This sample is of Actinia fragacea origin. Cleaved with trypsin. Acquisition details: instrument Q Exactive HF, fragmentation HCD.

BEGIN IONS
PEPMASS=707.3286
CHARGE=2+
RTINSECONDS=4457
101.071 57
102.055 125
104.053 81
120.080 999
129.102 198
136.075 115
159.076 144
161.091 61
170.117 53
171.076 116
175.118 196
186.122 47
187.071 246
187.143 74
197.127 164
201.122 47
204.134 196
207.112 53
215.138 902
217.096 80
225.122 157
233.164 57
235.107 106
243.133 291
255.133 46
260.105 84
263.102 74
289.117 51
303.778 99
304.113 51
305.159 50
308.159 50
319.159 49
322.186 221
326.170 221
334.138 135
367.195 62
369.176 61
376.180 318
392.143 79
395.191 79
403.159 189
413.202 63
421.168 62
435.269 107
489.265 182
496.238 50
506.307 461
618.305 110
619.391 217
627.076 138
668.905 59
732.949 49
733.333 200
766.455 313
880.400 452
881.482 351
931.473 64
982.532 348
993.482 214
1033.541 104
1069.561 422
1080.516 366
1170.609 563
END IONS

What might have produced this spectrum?
DAFSLFDEIGDGK
Estimated confidence: confident

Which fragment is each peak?
102.055 -> imm E, 120.080 -> imm F, 129.102 -> y1-H2O, 159.076 -> a2, 186.122 -> y2-H2O, 187.071 -> b2, 204.134 -> y2, 319.159 -> y3, 334.138 -> b3, 376.180 -> y4, 392.143 -> int. FDE, 403.159 -> b4-H2O, 421.168 -> b4, 489.265 -> y5, 618.305 -> y6, 733.333 -> y7, 880.400 -> y8, 993.482 -> y9, 1080.516 -> y10